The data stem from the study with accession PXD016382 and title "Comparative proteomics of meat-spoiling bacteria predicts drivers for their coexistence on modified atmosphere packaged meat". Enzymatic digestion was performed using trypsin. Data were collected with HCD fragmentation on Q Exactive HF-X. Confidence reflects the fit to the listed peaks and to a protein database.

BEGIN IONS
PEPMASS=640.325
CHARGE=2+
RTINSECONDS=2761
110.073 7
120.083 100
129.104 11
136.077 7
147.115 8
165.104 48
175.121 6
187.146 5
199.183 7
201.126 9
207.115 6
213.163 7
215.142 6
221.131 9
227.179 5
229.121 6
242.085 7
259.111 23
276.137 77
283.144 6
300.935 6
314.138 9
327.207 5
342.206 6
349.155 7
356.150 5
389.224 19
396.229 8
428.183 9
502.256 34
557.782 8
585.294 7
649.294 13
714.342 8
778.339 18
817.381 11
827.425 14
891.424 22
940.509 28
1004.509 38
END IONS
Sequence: FQLLEM(+15.99)PEEK
Estimated confidence: high
PTMs: oxidation on M6
Formula: C57H90N12O19S
Monoisotopic mass: 1278.6166 Da
Bonds covered: 6 of 9
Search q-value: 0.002
Observed mass: 1278.635 Da
Order not fixed by the main ion series: F1-Q2, P7-E9
Fragment ions: 147.115 (y(1)) | 502.256 (y(4)) | 649.294 (y(5)) | 778.339 (y(6)) | 891.424 (y(7)) | 1004.509 (y(8)) | 276.137 (b(2)) | 389.224 (b(3)) | 129.104 (y(1)-H2O) | 585.294 (y(5)-CH4SO) | 714.342 (y(6)-CH4SO) | 827.425 (y(7)-CH4SO) | 940.509 (y(8)-CH4SO) | 557.782 (y(9)-H2O++) | 259.111 (b(2)-NH3) | 199.183 (internal LL-CO) | 227.179 (internal LL) | 356.150 (internal PEE) | 120.083 (immonium F)